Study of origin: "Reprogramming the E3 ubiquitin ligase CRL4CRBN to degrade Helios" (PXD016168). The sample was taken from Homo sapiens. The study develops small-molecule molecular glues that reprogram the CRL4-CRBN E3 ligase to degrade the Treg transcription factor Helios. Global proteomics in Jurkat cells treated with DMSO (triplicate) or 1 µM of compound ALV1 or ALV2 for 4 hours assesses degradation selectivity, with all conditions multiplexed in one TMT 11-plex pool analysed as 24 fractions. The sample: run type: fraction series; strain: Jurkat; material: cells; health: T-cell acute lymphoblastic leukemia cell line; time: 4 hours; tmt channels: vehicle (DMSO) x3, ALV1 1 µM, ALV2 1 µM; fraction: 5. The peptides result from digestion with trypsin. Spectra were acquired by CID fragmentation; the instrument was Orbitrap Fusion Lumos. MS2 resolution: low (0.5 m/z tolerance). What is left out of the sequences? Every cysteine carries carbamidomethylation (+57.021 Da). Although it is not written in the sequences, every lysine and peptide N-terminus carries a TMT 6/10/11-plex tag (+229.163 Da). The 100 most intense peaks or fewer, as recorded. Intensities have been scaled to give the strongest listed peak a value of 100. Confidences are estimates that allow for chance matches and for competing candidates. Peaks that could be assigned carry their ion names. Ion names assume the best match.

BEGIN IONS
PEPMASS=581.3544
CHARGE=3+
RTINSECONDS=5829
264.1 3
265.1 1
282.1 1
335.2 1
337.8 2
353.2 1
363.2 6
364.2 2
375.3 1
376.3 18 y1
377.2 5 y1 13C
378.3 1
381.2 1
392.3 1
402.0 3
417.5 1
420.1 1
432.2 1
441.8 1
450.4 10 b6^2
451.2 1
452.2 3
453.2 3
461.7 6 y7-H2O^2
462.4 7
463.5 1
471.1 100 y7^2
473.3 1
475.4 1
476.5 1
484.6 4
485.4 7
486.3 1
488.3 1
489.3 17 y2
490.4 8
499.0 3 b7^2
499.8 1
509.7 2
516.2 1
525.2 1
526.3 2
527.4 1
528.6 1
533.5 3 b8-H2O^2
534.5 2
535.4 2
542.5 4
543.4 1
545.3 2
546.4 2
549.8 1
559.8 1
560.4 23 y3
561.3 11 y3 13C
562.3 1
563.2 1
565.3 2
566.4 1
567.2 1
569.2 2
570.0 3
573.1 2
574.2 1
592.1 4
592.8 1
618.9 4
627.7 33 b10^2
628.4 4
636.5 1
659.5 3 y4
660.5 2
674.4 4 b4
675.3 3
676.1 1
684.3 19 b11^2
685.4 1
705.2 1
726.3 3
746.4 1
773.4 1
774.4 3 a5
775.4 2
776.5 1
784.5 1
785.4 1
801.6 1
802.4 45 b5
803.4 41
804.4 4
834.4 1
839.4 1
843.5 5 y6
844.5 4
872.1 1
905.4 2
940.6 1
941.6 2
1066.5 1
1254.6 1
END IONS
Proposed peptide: TTLEQPPSVALK
Reliability: 0.99
PTMs: only the fixed ones
Mass error: +1.3 ppm
Intensity explained: 62%
Bond coverage: 8 of 11
From protein: Nuclear factor of activated T-cells, cytoplasmic 1 (NFATC1, O95644)
Residues: 338-349
Species: Homo sapiens
Stretches of unproven order: T1-E4